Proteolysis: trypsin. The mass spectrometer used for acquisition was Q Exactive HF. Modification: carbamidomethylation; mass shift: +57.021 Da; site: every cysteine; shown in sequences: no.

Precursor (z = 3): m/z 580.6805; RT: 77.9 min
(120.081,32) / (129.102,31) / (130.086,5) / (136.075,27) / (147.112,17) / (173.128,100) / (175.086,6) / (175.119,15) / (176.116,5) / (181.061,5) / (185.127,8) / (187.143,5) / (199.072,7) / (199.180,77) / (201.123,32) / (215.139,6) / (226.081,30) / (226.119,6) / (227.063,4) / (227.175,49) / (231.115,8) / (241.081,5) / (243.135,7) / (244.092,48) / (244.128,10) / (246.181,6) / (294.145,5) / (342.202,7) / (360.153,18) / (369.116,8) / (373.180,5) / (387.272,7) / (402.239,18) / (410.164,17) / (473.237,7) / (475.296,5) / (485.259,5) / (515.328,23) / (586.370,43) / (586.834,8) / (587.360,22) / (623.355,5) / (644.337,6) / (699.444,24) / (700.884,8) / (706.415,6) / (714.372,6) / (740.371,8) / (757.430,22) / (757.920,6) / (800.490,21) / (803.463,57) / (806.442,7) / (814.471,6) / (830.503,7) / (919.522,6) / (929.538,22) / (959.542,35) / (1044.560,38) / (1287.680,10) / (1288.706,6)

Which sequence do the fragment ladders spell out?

Precursor m/z 580.6805 at 3+ works out to 1739.020 Da neutral mass.

y series read C-terminus first; origin at water plus a proton (19.018):
y1 175.119: +156.101 = R
y3 387.272: +212.153 = maybe L/I + V; order not shown
y4 515.328: +128.056 = Q
y5 586.370: +71.042 = A
y6 699.444: +113.074 = L/I
y7 800.490: +101.046 = T
y8 929.538: +129.048 = E
y9 1044.560: +115.022 = D
y11 1287.680: +243.120 = maybe D + K, or G + W, or R + S; order not shown
Mass difference, last y ion to MH+: 452.35 = residues left unassigned

Sequence with mass gaps: <gap 452.35><gap 243.120>DETLAQ<gap 212.153>R. Read L as L or I.

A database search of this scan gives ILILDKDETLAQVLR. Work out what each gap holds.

452.35 Da is ILIL, whose residues add up to 452.336.
243.120 Da is DK, whose residues add up to 243.122.
212.153 Da is VL, whose residues add up to 212.152.
Calculated mass 1739.019 Da; observed 1739.020 Da.

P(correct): 99%
Peak labels: 199.180 a2 | 227.175 b2 | 586.370 y5 | 1044.560 y9 | 699.444 y6 | 515.328 y4 | 929.538 y8 | 757.430 y13^2 | 800.490 y7 | 175.119 y1 | 1287.680 y11 | 586.834 y10^2 | 700.884 y12^2 | 387.272 y3 | 342.202 int. ILD | 644.337 y11^2